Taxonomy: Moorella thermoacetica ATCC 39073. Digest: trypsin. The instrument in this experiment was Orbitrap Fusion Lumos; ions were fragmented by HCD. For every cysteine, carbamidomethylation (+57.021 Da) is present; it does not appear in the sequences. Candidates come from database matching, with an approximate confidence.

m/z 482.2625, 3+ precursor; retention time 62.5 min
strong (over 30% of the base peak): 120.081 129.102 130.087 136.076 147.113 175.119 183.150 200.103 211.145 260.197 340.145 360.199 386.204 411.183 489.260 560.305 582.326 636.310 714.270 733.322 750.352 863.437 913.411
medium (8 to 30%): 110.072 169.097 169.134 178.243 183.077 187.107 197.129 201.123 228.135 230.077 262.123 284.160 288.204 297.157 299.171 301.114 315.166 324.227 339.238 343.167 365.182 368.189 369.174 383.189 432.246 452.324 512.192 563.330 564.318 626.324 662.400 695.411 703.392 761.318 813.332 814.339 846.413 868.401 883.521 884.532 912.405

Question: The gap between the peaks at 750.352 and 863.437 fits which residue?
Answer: Measured gap 113.085 versus residue mass 113.084: a match to leucine or isoleucine (L/I).

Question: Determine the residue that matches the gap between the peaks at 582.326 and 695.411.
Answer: Taking the difference yields 113.085, in agreement with leucine or isoleucine (L/I), residue mass 113.084.

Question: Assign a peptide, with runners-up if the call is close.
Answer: AQVSPVLNFENAR
Reliability: probable, 90%

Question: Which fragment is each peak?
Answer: 175.119 [y1], 360.199 [y3], 636.310 [y5], 750.352 [y6], 863.437 [y7], 200.103 [b2], 299.171 [b3], 386.204 [b4], 582.326 [b6], 695.411 [b7], 733.322 [y6-NH3], 846.413 [y7-NH3], 183.077 [b2-NH3], 368.189 [b4-H2O], 369.174 [b4-NH3], 564.318 [b6-H2O], 284.160 [internal VSP], 297.157 [internal QVS-H2O], 315.166 [internal QVS], 120.081 [immonium F]

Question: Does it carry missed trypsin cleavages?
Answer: It has none.

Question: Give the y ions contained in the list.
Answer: y1, y3, y5, y6 and y7.

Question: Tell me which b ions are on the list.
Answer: b2, b3, b4, b6 and b7.

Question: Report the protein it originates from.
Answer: Carbon monoxide dehydrogenase/acetyl-CoA synthase subunit alpha (P27988), residues 88 to 100; number of other genes with the same peptide: 1.